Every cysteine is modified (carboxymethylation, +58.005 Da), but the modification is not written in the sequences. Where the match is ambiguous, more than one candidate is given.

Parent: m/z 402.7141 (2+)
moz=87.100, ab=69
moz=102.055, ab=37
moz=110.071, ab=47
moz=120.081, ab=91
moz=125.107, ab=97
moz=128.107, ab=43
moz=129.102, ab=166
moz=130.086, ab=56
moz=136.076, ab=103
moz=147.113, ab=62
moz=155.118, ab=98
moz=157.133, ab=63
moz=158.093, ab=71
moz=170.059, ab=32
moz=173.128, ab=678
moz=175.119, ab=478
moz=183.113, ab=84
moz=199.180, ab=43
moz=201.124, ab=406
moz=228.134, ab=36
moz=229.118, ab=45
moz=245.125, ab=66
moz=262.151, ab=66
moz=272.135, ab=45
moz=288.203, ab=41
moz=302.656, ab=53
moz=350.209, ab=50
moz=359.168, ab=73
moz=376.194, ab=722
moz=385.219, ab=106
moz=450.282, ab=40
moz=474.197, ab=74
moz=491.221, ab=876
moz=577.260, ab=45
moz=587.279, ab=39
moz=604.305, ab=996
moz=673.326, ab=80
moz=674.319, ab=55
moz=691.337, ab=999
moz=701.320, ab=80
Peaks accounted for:
m/z 158.093: y1-17
m/z 173.128: a2
m/z 175.119: y1
m/z 183.113: b2-18
m/z 201.124: b2
m/z 229.118: int(ID)
m/z 245.125: y2-17
m/z 262.151: y2
m/z 302.656: y5^2
m/z 359.168: y3-17
m/z 376.194: y3
m/z 474.197: y4-17
m/z 491.221: y4
m/z 587.279: y5-17
m/z 604.305: y5
m/z 673.326: y6-18
m/z 691.337: y6
Matches:
#1 LSIDNSR (prob. 99%)
Calculated mass: 803.4137 Da
Precursor mass error: -0.1 ppm
Matched intensity: 79%
Cleavages seen: 6 of 6
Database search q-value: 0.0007

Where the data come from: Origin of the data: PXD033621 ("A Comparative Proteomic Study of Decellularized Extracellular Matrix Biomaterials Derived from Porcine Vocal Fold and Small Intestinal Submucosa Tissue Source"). Species sampled: Sus scrofa. Conditions of this sample: material: vocal fold; treatment: decellularized. The peptides result from digestion with trypsin. MS used: Orbitrap Fusion.